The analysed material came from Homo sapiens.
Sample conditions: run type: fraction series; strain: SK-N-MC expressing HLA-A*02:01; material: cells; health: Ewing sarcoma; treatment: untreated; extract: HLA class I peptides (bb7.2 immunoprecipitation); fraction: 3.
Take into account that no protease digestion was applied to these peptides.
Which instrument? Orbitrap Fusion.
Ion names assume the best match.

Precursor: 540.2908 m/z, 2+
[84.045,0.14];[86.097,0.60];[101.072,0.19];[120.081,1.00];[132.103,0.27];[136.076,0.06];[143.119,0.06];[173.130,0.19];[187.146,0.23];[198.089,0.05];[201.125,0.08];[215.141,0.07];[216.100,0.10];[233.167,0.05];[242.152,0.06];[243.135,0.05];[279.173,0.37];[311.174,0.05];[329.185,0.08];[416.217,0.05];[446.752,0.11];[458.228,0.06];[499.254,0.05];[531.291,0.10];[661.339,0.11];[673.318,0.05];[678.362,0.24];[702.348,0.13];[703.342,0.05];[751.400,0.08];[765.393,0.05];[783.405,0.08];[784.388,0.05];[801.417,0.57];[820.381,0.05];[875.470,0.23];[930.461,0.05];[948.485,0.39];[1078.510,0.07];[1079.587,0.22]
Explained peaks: 132.103 -> y1 +L, 279.173 -> y2 +F, 751.400 -> y7, 201.125 -> b2 +SL, 329.185 -> b3 +Q, 416.217 -> b4 +S, 702.348 -> b7 +TGQ, 801.417 -> b8 +V, 948.485 -> b9 +F, 311.174 -> b3-H2O, 499.254 -> b5-H2O, 783.405 -> b8-H2O, 784.388 -> b8-NH3, 173.130 -> a2, 531.291 -> precursor-H2O²⁺, 1079.587 -> precursor, 198.089 -> int QS-H2O, 216.100 -> int QS, 242.152 -> int LQ, 84.045 -> imm(Q-NH3), 86.097 -> imm(L/I), 101.072 -> imm(Q), 120.081 -> imm(F)
Sequence: SLQSTGQVFL, 0.99
Chemical formula: C48H78N12O16
Precursor error: +1.1 ppm
Share of listed intensity explained: 76%
Bonds covered: 6 of 9
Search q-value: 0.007
Neutral mass: 1078.567 Da